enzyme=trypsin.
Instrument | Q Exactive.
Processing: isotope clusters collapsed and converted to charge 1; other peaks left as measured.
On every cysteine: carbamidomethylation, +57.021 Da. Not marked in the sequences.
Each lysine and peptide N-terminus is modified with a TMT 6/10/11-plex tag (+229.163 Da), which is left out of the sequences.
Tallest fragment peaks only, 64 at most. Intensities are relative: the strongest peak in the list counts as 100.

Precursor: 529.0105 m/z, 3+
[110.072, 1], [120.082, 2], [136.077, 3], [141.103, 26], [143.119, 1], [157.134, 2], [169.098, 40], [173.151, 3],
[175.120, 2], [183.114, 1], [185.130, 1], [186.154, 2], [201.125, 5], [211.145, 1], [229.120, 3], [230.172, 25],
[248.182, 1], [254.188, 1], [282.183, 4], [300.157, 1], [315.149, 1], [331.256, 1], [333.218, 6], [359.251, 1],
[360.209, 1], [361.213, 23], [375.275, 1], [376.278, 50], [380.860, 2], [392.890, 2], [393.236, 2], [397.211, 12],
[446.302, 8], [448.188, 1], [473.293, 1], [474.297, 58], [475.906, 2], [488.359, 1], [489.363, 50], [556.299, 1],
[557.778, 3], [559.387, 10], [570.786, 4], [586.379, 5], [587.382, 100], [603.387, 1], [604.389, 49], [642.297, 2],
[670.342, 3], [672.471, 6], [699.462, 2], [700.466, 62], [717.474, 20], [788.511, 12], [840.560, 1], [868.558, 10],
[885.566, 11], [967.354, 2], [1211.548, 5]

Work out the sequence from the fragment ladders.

At charge 3+, a precursor m/z of 529.0105 gives a neutral mass of 1584.010 Da.

y ions: C-terminus first, starting mass water plus a proton (19.018):
y1 376.278: +357.260 = K(+229.16)
y2 489.363: +113.085 = L/I
y3 604.389: +115.026 = D
y4 717.474: +113.085 = L/I
y5 788.511: +71.037 = A
y6 885.566: +97.055 = P
Step from the last y ion to MH+: 699.45 = a gap of unknown composition

b series, read from the N-terminus, beginning at a proton (1.007):
b1 361.213: +360.206 = M with the terminal +229.16
b2 474.297: +113.084 = L/I
b3 587.382: +113.085 = L/I
b4 700.466: +113.084 = L/I
b6 868.558: +168.092 = a gap (could be A + P, in either order)

With a calculated mass of 1584.009 Da, MLLIPAIDLK is the matched peptide. The steps do not tell L from I, so the letters chosen there are not shown by the ladders.

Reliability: 0.99
Fragment matches: 141.103 -> int(PA-28), 157.134 -> int(AI-28), 169.098 -> int(PA), 185.130 -> int(AI), 201.125 -> int(ID-28), 211.145 -> int(IP), 229.120 -> int(ID), 230.172 -> intact tag, 282.183 -> int(IPA), 300.157 -> int(AID), 333.218 -> a1, 359.251 -> y1-17, 361.213 -> b1, 376.278 -> y1, 397.211 -> int(PAID), 446.302 -> a2, 474.297 -> b2, 489.363 -> y2, 559.387 -> a3, 586.379 -> y3-18, 587.382 -> b3, 604.389 -> y3, 672.471 -> a4, 699.462 -> y4-18, 700.466 -> b4, 717.474 -> y4, 788.511 -> y5, 840.560 -> a6, 868.558 -> b6, 885.566 -> y6